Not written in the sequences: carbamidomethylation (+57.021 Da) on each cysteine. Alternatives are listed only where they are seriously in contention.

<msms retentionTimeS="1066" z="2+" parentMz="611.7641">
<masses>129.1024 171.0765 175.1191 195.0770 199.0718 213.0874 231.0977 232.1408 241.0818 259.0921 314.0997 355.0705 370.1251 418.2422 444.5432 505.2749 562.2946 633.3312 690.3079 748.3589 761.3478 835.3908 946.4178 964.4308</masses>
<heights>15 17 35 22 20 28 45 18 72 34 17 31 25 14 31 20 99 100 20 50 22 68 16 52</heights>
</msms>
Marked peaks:
175.12 y1 +R
232.14 y2 +G
418.24 y4 +SV
505.27 y5 +S
562.29 y6 +G
633.33 y7 +A
748.36 y8 +D
835.39 y9 +S
964.43 y10 +E
259.09 b2 +EE
946.42 y10-18
241.08 b2-18
370.13 b3-18
231.10 a2
Peptide call: EEESDAGSSVGR
Assignment confidence: 99%
Error: +2.2 ppm | Bond coverage: 9 of 11 | Source protein: Serine/threonine/tyrosine-interacting-like protein 2 (STYXL2, Q5VZP5) | Position in protein: 418-429 | Taxon: Homo sapiens

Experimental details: The sample originates from Homo sapiens. Experimental condition: clinical group: histologically normal; time: adult; material: heart; extract: basic reversed-phase peptide fractionation; method: basic reversed-phase fractionation, LTQ Orbitrap Elite; fraction: 22. Protease: trypsin. Tandem mass spectra were obtained by HCD.